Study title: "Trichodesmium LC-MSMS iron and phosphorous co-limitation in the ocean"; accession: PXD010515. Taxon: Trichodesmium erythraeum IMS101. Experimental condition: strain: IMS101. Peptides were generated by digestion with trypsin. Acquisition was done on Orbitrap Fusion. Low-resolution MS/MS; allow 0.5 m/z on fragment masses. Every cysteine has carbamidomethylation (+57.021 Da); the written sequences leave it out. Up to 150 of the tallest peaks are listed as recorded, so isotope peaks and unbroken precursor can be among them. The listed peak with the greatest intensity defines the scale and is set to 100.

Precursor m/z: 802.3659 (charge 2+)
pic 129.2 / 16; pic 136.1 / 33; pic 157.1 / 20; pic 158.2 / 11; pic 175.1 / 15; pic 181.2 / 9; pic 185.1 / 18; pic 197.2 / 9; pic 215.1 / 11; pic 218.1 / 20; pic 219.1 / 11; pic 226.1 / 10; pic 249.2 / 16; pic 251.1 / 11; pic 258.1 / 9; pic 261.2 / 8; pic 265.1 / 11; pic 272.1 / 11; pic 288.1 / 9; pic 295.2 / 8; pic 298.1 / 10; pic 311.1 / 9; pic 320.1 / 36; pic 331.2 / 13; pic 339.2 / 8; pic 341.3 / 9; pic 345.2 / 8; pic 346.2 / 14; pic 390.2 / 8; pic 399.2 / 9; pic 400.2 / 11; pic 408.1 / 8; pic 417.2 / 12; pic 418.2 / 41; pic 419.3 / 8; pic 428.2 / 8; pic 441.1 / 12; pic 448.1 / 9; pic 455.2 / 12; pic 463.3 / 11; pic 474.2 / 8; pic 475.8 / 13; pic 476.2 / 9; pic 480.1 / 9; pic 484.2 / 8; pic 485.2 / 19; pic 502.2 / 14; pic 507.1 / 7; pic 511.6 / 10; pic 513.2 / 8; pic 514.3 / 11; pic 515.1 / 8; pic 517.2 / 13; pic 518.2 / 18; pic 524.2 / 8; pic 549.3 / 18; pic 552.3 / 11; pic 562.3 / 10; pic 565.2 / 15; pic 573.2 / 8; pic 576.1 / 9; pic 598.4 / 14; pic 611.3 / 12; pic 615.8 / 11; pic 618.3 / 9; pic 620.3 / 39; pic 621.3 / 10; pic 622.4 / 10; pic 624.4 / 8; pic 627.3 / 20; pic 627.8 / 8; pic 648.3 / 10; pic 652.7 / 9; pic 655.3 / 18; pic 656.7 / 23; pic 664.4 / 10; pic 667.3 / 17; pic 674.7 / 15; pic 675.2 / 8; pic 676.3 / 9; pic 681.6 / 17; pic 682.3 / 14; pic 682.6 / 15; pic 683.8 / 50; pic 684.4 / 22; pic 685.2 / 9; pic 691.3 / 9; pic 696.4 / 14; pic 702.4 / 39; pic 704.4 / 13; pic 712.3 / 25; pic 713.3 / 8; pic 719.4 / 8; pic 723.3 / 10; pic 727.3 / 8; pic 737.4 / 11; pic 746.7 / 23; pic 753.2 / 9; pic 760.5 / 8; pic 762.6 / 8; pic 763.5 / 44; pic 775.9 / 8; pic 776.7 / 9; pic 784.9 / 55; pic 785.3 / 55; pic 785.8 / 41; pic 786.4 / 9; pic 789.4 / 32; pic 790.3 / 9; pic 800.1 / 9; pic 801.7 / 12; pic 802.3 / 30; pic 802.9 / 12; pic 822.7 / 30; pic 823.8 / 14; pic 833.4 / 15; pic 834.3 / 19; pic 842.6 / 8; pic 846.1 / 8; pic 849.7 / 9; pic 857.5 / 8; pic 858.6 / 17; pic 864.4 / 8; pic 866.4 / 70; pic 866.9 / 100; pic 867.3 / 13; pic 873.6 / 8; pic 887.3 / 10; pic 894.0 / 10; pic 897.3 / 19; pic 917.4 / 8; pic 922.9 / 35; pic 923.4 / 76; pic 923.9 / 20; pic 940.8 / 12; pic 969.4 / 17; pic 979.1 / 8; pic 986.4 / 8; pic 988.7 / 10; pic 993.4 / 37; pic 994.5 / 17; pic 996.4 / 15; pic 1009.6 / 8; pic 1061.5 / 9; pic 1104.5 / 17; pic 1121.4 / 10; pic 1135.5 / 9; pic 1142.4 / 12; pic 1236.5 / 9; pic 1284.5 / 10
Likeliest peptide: FGDYQCNVAMSLAK (99%)
Formula: C69H106N18O22S2
Monoisotopic mass: 1602.7170 Da
Precursor error: +0.1 ppm
Share of listed intensity explained: 17%
Backbone bonds with an ion: 10 of 13
From protein: Arginine--tRNA ligase (argS, Q10XL4)
Position in protein: 39-52
Observed mass: 1602.717 Da
Fragment ions: 136.1 [imm(Y)], 218.1 [y2], 320.1 [b3], 331.2 [y3], 408.1 [y8-H2O²⁺], 418.2 [y4], 419.3 [y4+i], 455.2 [a4], 549.3 [y5], 611.3 [b5], 620.3 [y6], 621.3 [y6+i], 702.4 [y7-NH3], 719.4 [y7], 753.2 [b6-H2O], 833.4 [y8], 993.4 [y9], 994.5 [y9+i], 1104.5 [y10-NH3], 1121.4 [y10]